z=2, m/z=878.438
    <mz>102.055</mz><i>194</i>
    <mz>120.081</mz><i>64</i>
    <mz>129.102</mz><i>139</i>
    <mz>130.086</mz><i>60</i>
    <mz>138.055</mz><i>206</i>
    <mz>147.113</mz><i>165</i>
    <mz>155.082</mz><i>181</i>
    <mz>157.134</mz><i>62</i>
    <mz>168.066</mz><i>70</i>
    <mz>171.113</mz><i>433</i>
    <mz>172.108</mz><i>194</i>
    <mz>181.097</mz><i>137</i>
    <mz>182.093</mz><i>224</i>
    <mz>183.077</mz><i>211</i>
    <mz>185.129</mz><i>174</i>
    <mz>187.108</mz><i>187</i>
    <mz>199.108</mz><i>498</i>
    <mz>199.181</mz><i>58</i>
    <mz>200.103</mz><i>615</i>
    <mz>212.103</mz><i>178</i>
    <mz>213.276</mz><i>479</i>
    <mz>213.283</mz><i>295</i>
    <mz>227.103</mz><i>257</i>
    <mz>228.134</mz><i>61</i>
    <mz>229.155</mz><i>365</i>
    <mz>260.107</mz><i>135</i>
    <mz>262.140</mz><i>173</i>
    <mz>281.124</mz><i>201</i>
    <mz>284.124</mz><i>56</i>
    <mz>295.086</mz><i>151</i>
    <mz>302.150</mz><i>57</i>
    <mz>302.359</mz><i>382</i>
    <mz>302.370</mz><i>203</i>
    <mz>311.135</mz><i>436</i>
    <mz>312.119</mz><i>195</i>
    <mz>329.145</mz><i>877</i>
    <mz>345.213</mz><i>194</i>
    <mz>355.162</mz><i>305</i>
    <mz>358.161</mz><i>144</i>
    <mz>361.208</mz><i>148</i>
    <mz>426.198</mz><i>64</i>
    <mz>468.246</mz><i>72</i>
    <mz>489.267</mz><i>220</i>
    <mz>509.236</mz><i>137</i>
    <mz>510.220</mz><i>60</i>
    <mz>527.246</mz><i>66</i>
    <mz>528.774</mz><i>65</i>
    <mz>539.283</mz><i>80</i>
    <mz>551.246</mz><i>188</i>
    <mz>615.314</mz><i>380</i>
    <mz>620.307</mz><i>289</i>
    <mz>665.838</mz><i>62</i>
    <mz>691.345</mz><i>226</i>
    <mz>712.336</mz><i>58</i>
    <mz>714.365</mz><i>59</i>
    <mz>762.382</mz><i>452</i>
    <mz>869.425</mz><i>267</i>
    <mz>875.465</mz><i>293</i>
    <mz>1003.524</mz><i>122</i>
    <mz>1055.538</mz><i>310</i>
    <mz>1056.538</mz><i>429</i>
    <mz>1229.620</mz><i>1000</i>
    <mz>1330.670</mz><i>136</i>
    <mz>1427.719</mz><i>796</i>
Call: QAEPTPEQIAAMQVDK
ID confidence: secure, 99%
Close rivals: none
Mods: none; Theoretical neutral mass: 1754.8509 Da; Specificity: one end was not made by the enzyme
Ion assignments: y1 at 147.113, y2 at 262.140, y3 at 361.208, y4 at 489.267, y5 at 620.307, y6 at 691.345, y7 at 762.382, y8 at 875.465, y9 at 1003.524, y11 at 1229.620, y11++ at 615.314, y12 at 1330.670, y12++ at 665.838, y13 at 1427.719, y13++ at 714.365, b2 at 200.103, b3 at 329.145, b4 at 426.198, b5 at 527.246, y1-H2O at 129.102, y1-NH3 at 130.086, b2-H2O at 182.093, b2-NH3 at 183.077, b3-H2O at 311.135, b3-NH3 at 312.119, b5-H2O at 509.236, b5-NH3 at 510.220, a2 at 172.108, parent-H2O++ at 869.425, int IA-CO at 157.134, int PT-CO at 171.113, int PT-H2O at 181.097, int IA at 185.129, int PT at 199.108, int EP at 227.103, int QV at 228.134, int MQ at 260.107, int PEQ at 355.162, int PEQI at 468.246, int PEQIA at 539.283, Imm-E at 102.055

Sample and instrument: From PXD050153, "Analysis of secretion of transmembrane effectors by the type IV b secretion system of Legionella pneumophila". Species: Legionella pneumophila. The digest was prepared with trypsin. Mass spectrometer Q Exactive, fragmentation HCD.